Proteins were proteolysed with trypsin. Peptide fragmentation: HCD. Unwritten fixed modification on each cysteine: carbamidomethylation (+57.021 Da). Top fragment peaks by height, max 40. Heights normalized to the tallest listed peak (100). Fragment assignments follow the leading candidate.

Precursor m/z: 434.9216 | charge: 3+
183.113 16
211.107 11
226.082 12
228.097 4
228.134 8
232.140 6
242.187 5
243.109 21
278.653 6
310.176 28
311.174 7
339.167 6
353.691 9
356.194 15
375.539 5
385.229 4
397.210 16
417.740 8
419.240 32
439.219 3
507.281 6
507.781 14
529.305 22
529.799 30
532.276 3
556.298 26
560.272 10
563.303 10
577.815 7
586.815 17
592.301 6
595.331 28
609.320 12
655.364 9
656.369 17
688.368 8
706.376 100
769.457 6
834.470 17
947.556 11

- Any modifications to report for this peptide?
  Modified: yes (deamidation on Q9).

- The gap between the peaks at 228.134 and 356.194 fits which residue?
  The gap is 128.060, which matches glutamine (Q), residue mass 128.059.

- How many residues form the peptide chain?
  Residue count: 11.

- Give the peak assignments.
  211.107 [b2-NH3], 228.134 [b2], 242.187 [internal LK], 243.109 [internal NQ], 310.176 [y2], 339.167 [b3-NH3], 353.691 [y6 2+], 356.194 [b3], 397.210 [internal PGLQ[Deamidated]], 417.740 [y7 2+], 439.219 [y3], 529.799 [y9-NH3 2+], 560.272 [internal PGLQ[Deamidated]Y], 586.815 [y10-NH3 2+], 592.301 [y5-NH3], 595.331 [y10 2+], 609.320 [y5], 706.376 [y6], 834.470 [y7], 947.556 [y8]

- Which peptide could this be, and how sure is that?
  LNQLKPGLQ[Deamidated]YK
Confidence: very high

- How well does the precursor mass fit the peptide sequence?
  From the calculated m/z, 434.9187, an error of +6.6 ppm follows.

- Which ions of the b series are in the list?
  b2 and b3.